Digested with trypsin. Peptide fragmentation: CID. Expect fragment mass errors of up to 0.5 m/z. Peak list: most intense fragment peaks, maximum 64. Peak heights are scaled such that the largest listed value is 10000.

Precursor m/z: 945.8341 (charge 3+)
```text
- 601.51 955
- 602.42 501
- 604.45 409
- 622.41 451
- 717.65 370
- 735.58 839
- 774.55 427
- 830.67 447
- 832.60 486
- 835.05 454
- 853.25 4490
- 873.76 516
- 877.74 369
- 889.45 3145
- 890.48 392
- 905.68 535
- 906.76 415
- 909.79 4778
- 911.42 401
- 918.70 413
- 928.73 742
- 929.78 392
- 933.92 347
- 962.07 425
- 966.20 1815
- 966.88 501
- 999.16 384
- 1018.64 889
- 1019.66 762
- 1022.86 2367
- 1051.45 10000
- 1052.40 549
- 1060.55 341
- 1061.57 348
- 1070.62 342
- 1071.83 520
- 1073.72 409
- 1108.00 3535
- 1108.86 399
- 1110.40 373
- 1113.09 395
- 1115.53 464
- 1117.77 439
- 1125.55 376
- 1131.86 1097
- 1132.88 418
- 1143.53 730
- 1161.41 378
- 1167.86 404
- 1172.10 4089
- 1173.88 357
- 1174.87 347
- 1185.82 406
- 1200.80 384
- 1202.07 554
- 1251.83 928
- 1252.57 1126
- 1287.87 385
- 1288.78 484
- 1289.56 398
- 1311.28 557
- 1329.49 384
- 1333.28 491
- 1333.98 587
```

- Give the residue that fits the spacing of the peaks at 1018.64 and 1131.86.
  The spacing comes out at 113.22. That corresponds to leucine or isoleucine (L/I), residue mass 113.08.

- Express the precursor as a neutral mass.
  2834.480 Da, obtained as 3 × (m/z − 1.00728).

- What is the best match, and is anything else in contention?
    GIYC(+57.02)GAIGLLLPTEDDKM(+15.99)IFNIPIR (99%)

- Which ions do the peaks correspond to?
  604.45: b6-H2O, 622.41: b6, 735.58: b7, 774.55: b8-H2O, 853.25: y14^2, 889.45: y23^3, 905.68: b9, 909.79: y15^2, 966.20: y16^2, 1018.64: b10, 1022.86: y17^2, 1051.45: y18^2, 1108.00: y19^2, 1131.86: b11, 1132.88: b11 iso1, 1172.10: y21^2, 1251.83: y22^2

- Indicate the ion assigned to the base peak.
  The ion y18^2 accounts for m/z 1051.45: the last 18 residues (GLLLPTEDDKMIFNIPIR), charge 2+.

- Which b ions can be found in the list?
  b6, b7, b9, b10 and b11.